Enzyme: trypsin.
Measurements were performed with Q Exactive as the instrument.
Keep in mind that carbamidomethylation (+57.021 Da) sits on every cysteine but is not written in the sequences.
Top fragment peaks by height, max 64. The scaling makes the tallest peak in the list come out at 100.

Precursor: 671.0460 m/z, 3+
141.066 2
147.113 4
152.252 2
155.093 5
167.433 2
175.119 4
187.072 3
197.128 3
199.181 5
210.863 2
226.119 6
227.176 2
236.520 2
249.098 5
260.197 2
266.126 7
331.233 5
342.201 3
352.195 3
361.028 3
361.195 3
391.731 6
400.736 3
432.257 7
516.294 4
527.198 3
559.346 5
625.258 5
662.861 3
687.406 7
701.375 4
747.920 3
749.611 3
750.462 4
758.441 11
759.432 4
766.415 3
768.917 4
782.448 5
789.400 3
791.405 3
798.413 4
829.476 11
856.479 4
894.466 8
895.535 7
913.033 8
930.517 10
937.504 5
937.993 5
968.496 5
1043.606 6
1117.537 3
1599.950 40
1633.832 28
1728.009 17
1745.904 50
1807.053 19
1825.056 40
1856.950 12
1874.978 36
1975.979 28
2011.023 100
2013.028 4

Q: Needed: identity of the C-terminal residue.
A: The residue is lysine (K).

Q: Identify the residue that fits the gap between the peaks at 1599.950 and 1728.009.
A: The difference is 128.059, which corresponds to glutamine (Q), residue mass 128.059.

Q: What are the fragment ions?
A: 147.113 y1 +K | 260.197 y2 +L | 331.233 y3 +A | 559.346 y5 +LD | 687.406 y6 +Q | 758.441 y7 +A | 829.476 y8 +A | 930.517 y9 +T | 1043.606 y10 +L | 1599.950 y15 | 1728.009 y16 +Q | 1825.056 y17 +P | 913.033 y17 2+ | 187.072 b2 +AD | 662.861 b13 2+ | 1807.053 y17-H2O

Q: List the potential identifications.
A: ADPQTSRLVLTAAQLDALK [99%]

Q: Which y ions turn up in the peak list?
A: y1, y2, y3, y5, y6, y7, y8, y9, y10, y15, y16 and y17.